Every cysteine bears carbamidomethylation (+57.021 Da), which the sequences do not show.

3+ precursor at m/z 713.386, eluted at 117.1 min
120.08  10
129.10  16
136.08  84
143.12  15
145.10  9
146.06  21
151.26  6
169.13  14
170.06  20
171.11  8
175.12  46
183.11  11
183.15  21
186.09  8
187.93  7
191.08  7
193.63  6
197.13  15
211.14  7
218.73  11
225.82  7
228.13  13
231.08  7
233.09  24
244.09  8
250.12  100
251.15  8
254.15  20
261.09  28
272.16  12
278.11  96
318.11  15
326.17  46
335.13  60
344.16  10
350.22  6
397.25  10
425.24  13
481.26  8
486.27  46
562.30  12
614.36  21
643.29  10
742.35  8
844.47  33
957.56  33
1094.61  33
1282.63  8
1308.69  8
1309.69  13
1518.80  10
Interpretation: NYGITAPIDVHLMVKPVDR (confident)
Calculated monoisotopic mass: 2137.1354 Da; Share of listed intensity explained: 74%; Bonds covered: 8 of 18; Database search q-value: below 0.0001; Protein match: Ribulose-phosphate 3-epimerase (rpe, B4F0B4); Position in protein: 58-76; Protein's organism: Proteus mirabilis; Measured neutral mass: 2137.136 Da; Order not shown by the fragments: N1-Y2, I4-V10, M13-V14, P16-D18
Peaks accounted for:
250.12 → a2
278.11 → b2
136.08 → immonium Y
335.13 → b3
175.12 → y1
486.27 → y4
326.17 → internal PID
844.47 → y7
957.56 → y8
1094.61 → y9
261.09 → b2-NH3
614.36 → y5
183.15 → internal PI-CO
254.15 → internal GIT-H2O
143.12 → internal GI-CO
197.13 → internal PV
318.11 → b3-NH3
169.13 → internal PV-CO
425.24 → internal PIDV
272.16 → internal GIT
481.26 → internal VHLM
251.15 → internal HL
171.11 → internal GI
211.14 → internal PI
350.22 → internal VHL

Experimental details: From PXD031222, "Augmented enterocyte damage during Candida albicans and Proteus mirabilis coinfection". Species in the dataset: Candida albicans and Proteus mirabilis HI4320. The sample: strain: HI4320; medium: KBM cell culture medium; treatment: none (unconditioned medium); time: 5 h. Cleaved with trypsin. Instrument: Q Exactive HF.